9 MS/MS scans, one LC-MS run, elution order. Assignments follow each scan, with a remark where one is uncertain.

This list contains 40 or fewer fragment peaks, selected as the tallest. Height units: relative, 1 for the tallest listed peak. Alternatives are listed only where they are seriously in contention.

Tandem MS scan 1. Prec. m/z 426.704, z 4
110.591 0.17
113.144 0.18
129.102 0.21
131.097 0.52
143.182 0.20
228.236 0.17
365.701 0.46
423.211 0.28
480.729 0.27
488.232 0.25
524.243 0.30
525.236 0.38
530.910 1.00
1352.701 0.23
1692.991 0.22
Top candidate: LEREESDDNSPTRR
Reliability: good
Protein match: Glucose-6-phosphate 1-dehydrogenase (LOC112275726, A9TFZ3)
Precursor neutral mass: 1702.787 Da
Peak identities:
110.591 0.17 (?)
113.144 0.18 (?)
129.102 0.21 (?)
131.097 0.52 (?)
143.182 0.20 (?)
228.236 0.17 (?)
365.701 0.46 (y6^2)
423.211 0.28 (y7^2)
480.729 0.27 (y8^2)
488.232 0.25 (?)
524.243 0.30 (y9^2)
525.236 0.38 (?)
530.910 1.00 (y13^3)
1352.701 0.23 (?)
1692.991 0.22 (?)

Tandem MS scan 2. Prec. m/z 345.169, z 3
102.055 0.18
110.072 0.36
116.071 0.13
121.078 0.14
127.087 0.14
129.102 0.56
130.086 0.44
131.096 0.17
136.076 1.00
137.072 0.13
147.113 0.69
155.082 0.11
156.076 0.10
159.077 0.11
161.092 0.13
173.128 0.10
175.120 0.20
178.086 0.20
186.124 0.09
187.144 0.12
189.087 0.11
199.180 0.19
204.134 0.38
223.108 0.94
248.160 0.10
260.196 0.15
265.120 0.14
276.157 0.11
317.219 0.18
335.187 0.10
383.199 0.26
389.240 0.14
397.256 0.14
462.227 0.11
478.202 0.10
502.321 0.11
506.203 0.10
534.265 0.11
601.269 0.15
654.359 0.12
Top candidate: SYEGAEHLK
Reliability: tentative
Precursor neutral mass: 1032.485 Da
Peak identities:
102.055 0.18 (imm. E)
110.072 0.36 (imm. H)
116.071 0.13 (?)
121.078 0.14 (?)
127.087 0.14 (?)
129.102 0.56 (y1-H2O)
130.086 0.44 (y1-NH3)
131.096 0.17 (?)
136.076 1.00 (imm. Y)
137.072 0.13 (?)
147.113 0.69 (y1)
155.082 0.11 (?)
156.076 0.10 (?)
159.077 0.11 (?)
161.092 0.13 (?)
173.128 0.10 (?)
175.120 0.20 (?)
178.086 0.20 (?)
186.124 0.09 (?)
187.144 0.12 (?)
189.087 0.11 (?)
199.180 0.19 (?)
204.134 0.38 (?)
223.108 0.94 (a2)
248.160 0.10 (?)
260.196 0.15 (y2)
265.120 0.14 (?)
276.157 0.11 (?)
317.219 0.18 (?)
335.187 0.10 (?)
383.199 0.26 (y7-H2O^2)
389.240 0.14 (?)
397.256 0.14 (y3)
462.227 0.11 (?)
478.202 0.10 (?)
502.321 0.11 (?)
506.203 0.10 (?)
534.265 0.11 (?)
601.269 0.15 (?)
654.359 0.12 (y6)

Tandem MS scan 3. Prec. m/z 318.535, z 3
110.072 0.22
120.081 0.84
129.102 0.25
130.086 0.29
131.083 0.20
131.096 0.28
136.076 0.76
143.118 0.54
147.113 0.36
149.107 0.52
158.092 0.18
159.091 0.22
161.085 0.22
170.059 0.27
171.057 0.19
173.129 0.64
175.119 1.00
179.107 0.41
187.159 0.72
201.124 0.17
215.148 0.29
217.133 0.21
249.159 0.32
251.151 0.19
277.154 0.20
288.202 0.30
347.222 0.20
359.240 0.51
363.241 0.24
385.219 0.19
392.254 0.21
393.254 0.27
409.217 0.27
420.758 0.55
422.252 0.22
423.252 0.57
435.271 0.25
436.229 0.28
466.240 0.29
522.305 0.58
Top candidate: IDRVPVVR
Reliability: fair
Precursor neutral mass: 952.583 Da
Peak identities:
110.072 0.22 (?)
120.081 0.84 (?)
129.102 0.25 (?)
130.086 0.29 (?)
131.083 0.20 (?)
131.096 0.28 (?)
136.076 0.76 (?)
143.118 0.54 (?)
147.113 0.36 (?)
149.107 0.52 (?)
158.092 0.18 (y1-NH3)
159.091 0.22 (?)
161.085 0.22 (?)
170.059 0.27 (?)
171.057 0.19 (?)
173.129 0.64 (?)
175.119 1.00 (y1)
179.107 0.41 (?)
187.159 0.72 (?)
201.124 0.17 (a2)
215.148 0.29 (?)
217.133 0.21 (?)
249.159 0.32 (?)
251.151 0.19 (?)
277.154 0.20 (?)
288.202 0.30 (?)
347.222 0.20 (?)
359.240 0.51 (?)
363.241 0.24 (y6^2)
385.219 0.19 (b3)
392.254 0.21 (?)
393.254 0.27 (?)
409.217 0.27 (?)
420.758 0.55 (y7^2)
422.252 0.22 (?)
423.252 0.57 (?)
435.271 0.25 (?)
436.229 0.28 (?)
466.240 0.29 (?)
522.305 0.58 (?)

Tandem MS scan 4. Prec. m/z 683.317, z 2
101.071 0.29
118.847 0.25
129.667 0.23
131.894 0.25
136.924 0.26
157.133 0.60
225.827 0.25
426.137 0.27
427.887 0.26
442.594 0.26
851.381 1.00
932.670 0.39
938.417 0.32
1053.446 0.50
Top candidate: AIQDSPGGGYMGGR
Reliability: tentative
Precursor neutral mass: 1364.619 Da
Peak identities:
101.071 0.29 (imm. Q)
118.847 0.25 (?)
129.667 0.23 (?)
131.894 0.25 (?)
136.924 0.26 (?)
157.133 0.60 (a2)
225.827 0.25 (?)
426.137 0.27 (?)
427.887 0.26 (?)
442.594 0.26 (?)
851.381 1.00 (y9)
932.670 0.39 (?)
938.417 0.32 (y10)
1053.446 0.50 (y11)

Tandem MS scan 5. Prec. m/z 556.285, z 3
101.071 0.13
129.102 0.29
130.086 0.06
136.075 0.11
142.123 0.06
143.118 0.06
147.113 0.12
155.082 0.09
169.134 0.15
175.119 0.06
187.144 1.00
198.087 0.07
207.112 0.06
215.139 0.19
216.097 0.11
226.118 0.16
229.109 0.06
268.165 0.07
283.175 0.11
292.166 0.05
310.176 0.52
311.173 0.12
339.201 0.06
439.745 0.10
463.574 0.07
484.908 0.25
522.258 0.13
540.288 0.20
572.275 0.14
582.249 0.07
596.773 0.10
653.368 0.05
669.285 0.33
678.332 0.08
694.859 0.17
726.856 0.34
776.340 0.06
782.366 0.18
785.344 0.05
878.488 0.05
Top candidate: TIPGLM(+15.99)EGTTKPDYK
Reliability: good
Precursor neutral mass: 1665.833 Da
Peak identities:
101.071 0.13 (?)
129.102 0.29 (y1-H2O)
130.086 0.06 (y1-NH3)
136.075 0.11 (imm. Y)
142.123 0.06 (?)
143.118 0.06 (?)
147.113 0.12 (y1)
155.082 0.09 (int. PG)
169.134 0.15 (?)
175.119 0.06 (?)
187.144 1.00 (a2)
198.087 0.07 (?)
207.112 0.06 (?)
215.139 0.19 (b2)
216.097 0.11 (?)
226.118 0.16 (?)
229.109 0.06 (?)
268.165 0.07 (int. IPG)
283.175 0.11 (?)
292.166 0.05 (y2-H2O)
310.176 0.52 (y2)
311.173 0.12 (?)
339.201 0.06 (?)
439.745 0.10 (?)
463.574 0.07 (?)
484.908 0.25 (y13^3)
522.258 0.13 (y4)
540.288 0.20 (?)
572.275 0.14 (?)
582.249 0.07 (?)
596.773 0.10 (?)
653.368 0.05 (?)
669.285 0.33 (?)
678.332 0.08 (y12^2)
694.859 0.17 (y13-CH4SO^2)
726.856 0.34 (y13^2)
776.340 0.06 (?)
782.366 0.18 (?)
785.344 0.05 (?)
878.488 0.05 (?)

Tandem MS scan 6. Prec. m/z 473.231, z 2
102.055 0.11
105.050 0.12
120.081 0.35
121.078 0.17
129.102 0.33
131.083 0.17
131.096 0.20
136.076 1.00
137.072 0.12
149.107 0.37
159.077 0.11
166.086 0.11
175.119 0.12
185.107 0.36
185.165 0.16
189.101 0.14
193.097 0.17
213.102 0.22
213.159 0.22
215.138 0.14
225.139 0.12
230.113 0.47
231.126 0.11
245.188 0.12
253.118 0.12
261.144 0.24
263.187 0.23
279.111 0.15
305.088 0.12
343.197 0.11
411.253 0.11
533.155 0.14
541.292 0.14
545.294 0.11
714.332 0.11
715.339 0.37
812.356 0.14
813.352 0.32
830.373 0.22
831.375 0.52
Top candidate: none found
Precursor neutral mass: 944.447 Da

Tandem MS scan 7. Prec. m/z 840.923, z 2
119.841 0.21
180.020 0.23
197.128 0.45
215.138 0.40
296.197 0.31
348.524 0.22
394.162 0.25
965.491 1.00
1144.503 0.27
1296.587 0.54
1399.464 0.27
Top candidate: LTVASEDPNTTYELK
Reliability: tentative
Precursor neutral mass: 1679.831 Da
Peak identities:
119.841 0.21 (?)
180.020 0.23 (?)
197.128 0.45 (b2-H2O)
215.138 0.40 (b2)
296.197 0.31 (b3-H2O)
348.524 0.22 (?)
394.162 0.25 (int. TYE)
965.491 1.00 (y8)
1144.503 0.27 (?)
1296.587 0.54 (y11)
1399.464 0.27 (?)

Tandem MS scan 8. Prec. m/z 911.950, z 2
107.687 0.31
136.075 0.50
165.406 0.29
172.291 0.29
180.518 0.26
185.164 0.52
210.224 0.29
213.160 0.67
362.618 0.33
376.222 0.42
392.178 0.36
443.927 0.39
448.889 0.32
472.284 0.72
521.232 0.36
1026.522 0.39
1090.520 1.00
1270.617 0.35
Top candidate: IVYLDEPTTGM(+15.99)DPVTR
Reliability: good
Protein match: ABC transporter domain-containing protein (LOC112291235, A9T1J1)
Precursor neutral mass: 1821.885 Da
Peak identities:
107.687 0.31 (?)
136.075 0.50 (imm. Y)
165.406 0.29 (?)
172.291 0.29 (?)
180.518 0.26 (?)
185.164 0.52 (a2)
210.224 0.29 (?)
213.160 0.67 (b2)
362.618 0.33 (?)
376.222 0.42 (b3)
392.178 0.36 (?)
443.927 0.39 (?)
448.889 0.32 (?)
472.284 0.72 (y4)
521.232 0.36 (?)
1026.522 0.39 (y10-CH4SO)
1090.520 1.00 (y10)
1270.617 0.35 (?)

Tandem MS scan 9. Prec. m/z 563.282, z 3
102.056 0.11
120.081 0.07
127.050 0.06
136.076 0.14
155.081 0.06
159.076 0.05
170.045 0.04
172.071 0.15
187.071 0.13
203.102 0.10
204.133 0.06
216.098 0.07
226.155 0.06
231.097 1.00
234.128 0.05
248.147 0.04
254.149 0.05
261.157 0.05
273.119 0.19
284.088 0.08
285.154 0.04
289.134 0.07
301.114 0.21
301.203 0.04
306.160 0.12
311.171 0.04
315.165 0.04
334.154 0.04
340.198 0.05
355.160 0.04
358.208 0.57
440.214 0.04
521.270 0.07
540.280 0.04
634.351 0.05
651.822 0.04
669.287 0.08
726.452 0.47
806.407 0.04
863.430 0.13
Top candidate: TNGLPGVGEGGDLYPGGK
Reliability: firm
Protein match: Chlorophyll a-b binding protein, chloroplastic (LOC112296073, A0A2K1IZ77)
Precursor neutral mass: 1686.824 Da
Peak identities:
102.056 0.11 (imm. E)
120.081 0.07 (?)
127.050 0.06 (?)
136.076 0.14 (imm. Y)
155.081 0.06 (?)
159.076 0.05 (?)
170.045 0.04 (?)
172.071 0.15 (?)
187.071 0.13 (?)
203.102 0.10 (?)
204.133 0.06 (y2)
216.098 0.07 (b2)
226.155 0.06 (?)
231.097 1.00 (?)
234.128 0.05 (?)
248.147 0.04 (?)
254.149 0.05 (int. PGV)
261.157 0.05 (y3)
273.119 0.19 (b3)
284.088 0.08 (?)
285.154 0.04 (int. NGL)
289.134 0.07 (?)
301.114 0.21 (int. GEGG)
301.203 0.04 (?)
306.160 0.12 (?)
311.171 0.04 (int. PGVG)
315.165 0.04 (?)
334.154 0.04 (?)
340.198 0.05 (y4-H2O)
355.160 0.04 (?)
358.208 0.57 (y4)
440.214 0.04 (int. PGVGE)
521.270 0.07 (y5)
540.280 0.04 (b6)
634.351 0.05 (y6)
651.822 0.04 (y14^2)
669.287 0.08 (?)
726.452 0.47 (?)
806.407 0.04 (y8)
863.430 0.13 (y9)

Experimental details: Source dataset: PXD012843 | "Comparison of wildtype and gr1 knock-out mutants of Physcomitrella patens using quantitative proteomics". The sample analysed here came from Physcomitrium patens. Sample details: material: protonema; treatment: high light; time: 1 h; mixed genotypes: wild type background (plastid roGFP2 sensor line) and gr1 knockout. The protease here was trypsin. The fragmentation method was HCD, and the measurements were made on Q Exactive.